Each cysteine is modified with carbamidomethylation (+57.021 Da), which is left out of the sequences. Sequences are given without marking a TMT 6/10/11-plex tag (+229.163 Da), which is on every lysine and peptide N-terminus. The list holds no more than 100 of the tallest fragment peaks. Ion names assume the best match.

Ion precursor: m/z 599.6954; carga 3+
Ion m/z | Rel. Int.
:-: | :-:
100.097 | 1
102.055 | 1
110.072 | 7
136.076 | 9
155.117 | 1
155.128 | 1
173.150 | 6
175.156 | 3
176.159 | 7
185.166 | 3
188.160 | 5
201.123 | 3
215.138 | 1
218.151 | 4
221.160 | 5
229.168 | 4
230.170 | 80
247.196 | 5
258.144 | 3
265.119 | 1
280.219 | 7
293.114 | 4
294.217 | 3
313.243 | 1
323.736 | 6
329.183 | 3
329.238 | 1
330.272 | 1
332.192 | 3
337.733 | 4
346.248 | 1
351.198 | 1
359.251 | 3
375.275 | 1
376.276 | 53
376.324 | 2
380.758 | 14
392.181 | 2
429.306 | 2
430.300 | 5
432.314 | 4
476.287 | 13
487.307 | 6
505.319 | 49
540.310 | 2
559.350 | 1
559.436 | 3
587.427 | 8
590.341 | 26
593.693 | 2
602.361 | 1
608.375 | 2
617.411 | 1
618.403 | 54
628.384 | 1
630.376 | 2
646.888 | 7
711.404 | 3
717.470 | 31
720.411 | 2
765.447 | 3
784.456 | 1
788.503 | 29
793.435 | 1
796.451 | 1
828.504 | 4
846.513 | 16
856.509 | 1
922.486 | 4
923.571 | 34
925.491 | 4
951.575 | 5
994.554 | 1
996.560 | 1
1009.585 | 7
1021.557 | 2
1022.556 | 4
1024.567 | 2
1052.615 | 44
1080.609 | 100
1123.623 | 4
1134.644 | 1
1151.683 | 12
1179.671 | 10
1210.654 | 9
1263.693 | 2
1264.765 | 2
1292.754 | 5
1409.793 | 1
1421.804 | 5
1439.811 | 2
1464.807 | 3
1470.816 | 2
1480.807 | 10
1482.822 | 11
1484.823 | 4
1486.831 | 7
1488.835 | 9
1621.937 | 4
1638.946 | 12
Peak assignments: 376.276 (y1 +K); 505.319 (y2 +E); 618.403 (y3 +L); 717.470 (y4 +V); 846.513 (y5 +E); 1009.585 (y6 +Y); 1123.623 (y7 +N); 1210.654 (y8 +S); 587.427 (b1 +K); 294.217 (b1^2); 337.733 (b2^2 +S); 788.503 (b3 +N); 951.575 (b4 +Y); 476.287 (b4^2); 1080.609 (b5 +E); 1179.671 (b6 +V); 590.341 (b6^2); 1292.754 (b7 +L); 646.888 (b7^2); 1421.804 (b8 +E); 711.404 (b8^2); 359.251 (y1-NH3); 487.307 (y2-H2O); 828.504 (y5-H2O); 559.436 (a1); 923.571 (a4); 1052.615 (a5); 1151.683 (a6); 1264.765 (a7); 593.693 (p-H2O^3); 265.119 (int(YE-CO)); 293.114 (int(YE)); 392.181 (int(YEV)); 102.055 (immonium E); 136.076 (immonium Y); 230.170 (cleaved tag)
Possible sequences:
1) KSNYEVLEK [0.99]
Mods: only the fixed ones | Chemical formula: C73[13C]12H140N15[15N]3O23 | Mass error: -0.5 ppm | Intensity explained: 75% | Protein: Focal adhesion kinase 1 (PTK2, Q05397) | Protein's organism: Homo sapiens | Residues whose order the peaks leave open: none

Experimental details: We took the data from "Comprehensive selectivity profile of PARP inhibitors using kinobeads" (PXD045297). The sample originates from Homo sapiens. Sample details: material: lysate mix of HEK293, K-562, HepG2 cells and placenta; method: kinobeads pull-down, TMT labelled. The protease here was trypsin.